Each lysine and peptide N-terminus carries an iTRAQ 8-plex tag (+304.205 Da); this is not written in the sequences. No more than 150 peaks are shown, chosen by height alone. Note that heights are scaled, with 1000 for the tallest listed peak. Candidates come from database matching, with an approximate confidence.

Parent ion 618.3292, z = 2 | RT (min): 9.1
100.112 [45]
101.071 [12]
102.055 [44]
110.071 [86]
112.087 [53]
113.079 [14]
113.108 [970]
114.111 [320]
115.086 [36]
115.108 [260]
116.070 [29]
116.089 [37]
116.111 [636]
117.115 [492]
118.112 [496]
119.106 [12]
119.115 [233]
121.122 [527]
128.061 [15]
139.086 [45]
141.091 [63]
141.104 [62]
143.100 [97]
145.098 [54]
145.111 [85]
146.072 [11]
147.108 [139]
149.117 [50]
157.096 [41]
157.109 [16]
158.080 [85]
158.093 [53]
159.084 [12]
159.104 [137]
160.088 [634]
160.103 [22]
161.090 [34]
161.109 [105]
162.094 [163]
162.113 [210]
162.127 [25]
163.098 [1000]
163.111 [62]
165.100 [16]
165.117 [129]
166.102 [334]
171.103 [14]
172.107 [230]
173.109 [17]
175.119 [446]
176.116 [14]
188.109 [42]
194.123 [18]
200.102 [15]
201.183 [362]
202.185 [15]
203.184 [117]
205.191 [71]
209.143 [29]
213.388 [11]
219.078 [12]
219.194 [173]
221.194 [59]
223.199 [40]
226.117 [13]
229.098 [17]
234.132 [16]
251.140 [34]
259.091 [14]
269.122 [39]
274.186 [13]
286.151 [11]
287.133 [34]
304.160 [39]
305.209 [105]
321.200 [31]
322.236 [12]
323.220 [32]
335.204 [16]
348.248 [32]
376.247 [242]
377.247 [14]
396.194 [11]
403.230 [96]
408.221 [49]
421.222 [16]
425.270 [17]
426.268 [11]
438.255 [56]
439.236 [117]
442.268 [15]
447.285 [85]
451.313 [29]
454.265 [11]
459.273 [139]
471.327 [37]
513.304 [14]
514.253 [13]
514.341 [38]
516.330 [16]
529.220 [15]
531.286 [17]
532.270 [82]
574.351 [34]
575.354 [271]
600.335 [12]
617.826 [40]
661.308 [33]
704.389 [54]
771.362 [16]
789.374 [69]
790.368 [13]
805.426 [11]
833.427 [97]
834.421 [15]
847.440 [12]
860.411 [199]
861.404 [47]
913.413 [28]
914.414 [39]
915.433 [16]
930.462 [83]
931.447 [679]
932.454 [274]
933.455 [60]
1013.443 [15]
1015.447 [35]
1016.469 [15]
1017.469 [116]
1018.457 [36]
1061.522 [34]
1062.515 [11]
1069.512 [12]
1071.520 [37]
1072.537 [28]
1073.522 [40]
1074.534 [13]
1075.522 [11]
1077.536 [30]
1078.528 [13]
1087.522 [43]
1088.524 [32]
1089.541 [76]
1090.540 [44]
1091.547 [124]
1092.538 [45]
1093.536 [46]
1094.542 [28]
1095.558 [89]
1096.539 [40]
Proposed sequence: AAQDELER
ID confidence: 0.85
Lower-ranked matches: AAQEDLER (confidence 0.10)
The order of two neighbouring residues is in doubt.
Mods: only the fixed ones | Molecular formula: C44[13C]7H86N15[15N]O19 | Monoisotopic mass: 1234.6460 Da | Taxon: Acanthochromis polyacanthus | Residues the ladder does not order: D4-L6
Explained peaks under the best match: [(175.119, "y1"), (304.160, "y2"), (661.308, "y5"), (789.374, "y6"), (860.411, "y7"), (376.247, "b1"), (447.285, "b2"), (575.354, "b3"), (1061.522, "b7"), (157.109, "y1-H2O"), (158.093, "y1-NH3"), (286.151, "y2-H2O"), (287.133, "y2-NH3"), (771.362, "y6-H2O"), (348.248, "a1"), (101.071, "imm. Q"), (102.055, "imm. E"), (112.087, "imm. R-NH3"), (305.209, "cleaved tag"), (113.108, "reporter"), (114.111, "reporter"), (115.108, "reporter"), (116.111, "reporter"), (117.115, "reporter"), (118.112, "reporter"), (119.106, "reporter"), (119.115, "reporter"), (121.122, "reporter"), (377.247, "b1 iso1")]

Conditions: In terms of species, the sample is from Acanthochromis polyacanthus. Conditions of this sample: material: whole brain; time: juvenile, 5 weeks old; extract: protein, tryptic peptides, SCX fractionated; mixed channels: control and elevated CO2 (short-term, long-term, inter-generational) for sensitive and tolerant parental phenotypes. Proteolysis was carried out with trypsin. Data acquired on Q Exactive HF.